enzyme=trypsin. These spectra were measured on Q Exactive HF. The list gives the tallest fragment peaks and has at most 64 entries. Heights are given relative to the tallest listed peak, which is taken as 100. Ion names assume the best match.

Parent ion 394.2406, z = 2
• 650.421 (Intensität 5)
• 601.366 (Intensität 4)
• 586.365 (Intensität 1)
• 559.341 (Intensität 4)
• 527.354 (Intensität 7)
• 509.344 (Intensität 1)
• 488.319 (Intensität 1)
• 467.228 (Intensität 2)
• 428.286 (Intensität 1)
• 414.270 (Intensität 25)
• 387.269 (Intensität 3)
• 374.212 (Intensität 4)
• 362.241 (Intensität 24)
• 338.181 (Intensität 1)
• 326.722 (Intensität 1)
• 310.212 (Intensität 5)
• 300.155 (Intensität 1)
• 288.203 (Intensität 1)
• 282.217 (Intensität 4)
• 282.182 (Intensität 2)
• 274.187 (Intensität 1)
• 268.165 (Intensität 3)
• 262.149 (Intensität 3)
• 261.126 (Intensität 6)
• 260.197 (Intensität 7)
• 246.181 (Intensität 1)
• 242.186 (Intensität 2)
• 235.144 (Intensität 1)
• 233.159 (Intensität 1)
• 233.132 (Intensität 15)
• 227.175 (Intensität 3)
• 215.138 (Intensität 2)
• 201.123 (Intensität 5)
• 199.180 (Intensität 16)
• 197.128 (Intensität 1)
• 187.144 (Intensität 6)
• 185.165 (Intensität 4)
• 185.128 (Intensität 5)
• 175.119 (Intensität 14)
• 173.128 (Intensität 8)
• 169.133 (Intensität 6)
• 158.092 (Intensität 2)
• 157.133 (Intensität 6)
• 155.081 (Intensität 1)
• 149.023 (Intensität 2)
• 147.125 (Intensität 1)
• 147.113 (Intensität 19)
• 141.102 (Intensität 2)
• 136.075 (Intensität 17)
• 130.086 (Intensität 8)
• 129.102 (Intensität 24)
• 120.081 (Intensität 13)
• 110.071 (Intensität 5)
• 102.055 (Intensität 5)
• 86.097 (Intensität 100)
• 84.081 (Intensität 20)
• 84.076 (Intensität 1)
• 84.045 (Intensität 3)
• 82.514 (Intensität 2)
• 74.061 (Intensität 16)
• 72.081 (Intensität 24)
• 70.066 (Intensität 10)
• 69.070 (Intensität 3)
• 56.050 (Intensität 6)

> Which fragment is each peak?
147.113 (y1 +K), 260.197 (y2 +L), 414.270 (y4 +PG), 527.354 (y5 +I), 261.126 (b2 +M(+15.99)I), 374.212 (b3 +I), 129.102 (y1-H2O), 130.086 (y1-NH3), 242.186 (y2-H2O), 197.128 (b2-CH4SO), 310.212 (b3-CH4SO), 233.132 (a2), 362.241 (p-CH4SO(2+)), 268.165 (internal IPG), 70.066 (imm. P), 84.081 (imm. K-NH3), 86.097 (imm. L/I)

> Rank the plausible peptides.
M(+15.99)IIPGLK
Match confidence: 95%

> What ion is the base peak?
At m/z 86.097: imm. L/I, corresponding to the immonium ion of leucine or isoleucine.